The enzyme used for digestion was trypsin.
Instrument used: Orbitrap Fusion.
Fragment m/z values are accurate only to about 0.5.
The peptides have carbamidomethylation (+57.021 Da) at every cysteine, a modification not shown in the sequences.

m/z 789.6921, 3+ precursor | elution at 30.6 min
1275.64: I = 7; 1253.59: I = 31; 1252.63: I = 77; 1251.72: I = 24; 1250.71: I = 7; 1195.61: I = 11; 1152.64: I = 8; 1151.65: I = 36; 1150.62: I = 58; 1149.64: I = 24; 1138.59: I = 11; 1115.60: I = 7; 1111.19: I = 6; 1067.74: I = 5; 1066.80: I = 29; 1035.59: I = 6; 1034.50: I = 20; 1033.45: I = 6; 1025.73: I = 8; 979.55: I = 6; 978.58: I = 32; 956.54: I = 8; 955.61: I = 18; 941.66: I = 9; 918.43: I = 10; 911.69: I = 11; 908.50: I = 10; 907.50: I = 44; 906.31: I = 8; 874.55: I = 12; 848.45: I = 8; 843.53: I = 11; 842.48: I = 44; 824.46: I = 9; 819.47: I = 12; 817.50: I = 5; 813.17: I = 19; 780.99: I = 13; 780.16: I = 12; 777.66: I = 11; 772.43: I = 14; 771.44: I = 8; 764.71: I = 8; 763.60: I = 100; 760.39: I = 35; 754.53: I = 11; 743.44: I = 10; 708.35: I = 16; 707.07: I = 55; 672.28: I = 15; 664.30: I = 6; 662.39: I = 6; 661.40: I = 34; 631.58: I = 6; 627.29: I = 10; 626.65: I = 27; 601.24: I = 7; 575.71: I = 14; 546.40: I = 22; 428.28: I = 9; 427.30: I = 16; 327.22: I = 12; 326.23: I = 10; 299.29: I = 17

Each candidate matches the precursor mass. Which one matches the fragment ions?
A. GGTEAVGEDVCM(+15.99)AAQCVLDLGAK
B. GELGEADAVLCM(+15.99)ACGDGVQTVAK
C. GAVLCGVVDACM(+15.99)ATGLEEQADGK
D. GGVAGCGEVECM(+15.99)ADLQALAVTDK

The peptide is GELGEADAVLCM(+15.99)ACGDGVQTVAK (B). Matching the b and y ions to the spectrum gives 0 for A, 17 for B, 0 for C and 0 for D.

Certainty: secure, 99%
Matched peaks: {"299.29": "y3-H2O", "546.40": "y5", "672.28": "b7", "707.07": "y13^2", "743.44": "b8", "754.53": "y14-H2O^2", "763.60": "y14^2", "813.17": "y15^2", "817.50": "y8", "824.46": "b9-H2O or b16-H2O^2", "842.48": "b9", "843.53": "b9 M+1", "848.45": "y16^2", "874.55": "y9", "906.31": "y17^2", "911.69": "b18^2", "941.66": "y18^2", "955.61": "b10", "956.54": "b10 M+1", "1034.50": "y10", "1035.59": "y10 M+1", "1111.19": "b22^2", "1115.60": "b11", "1252.63": "y12", "1253.59": "y12 M+1"}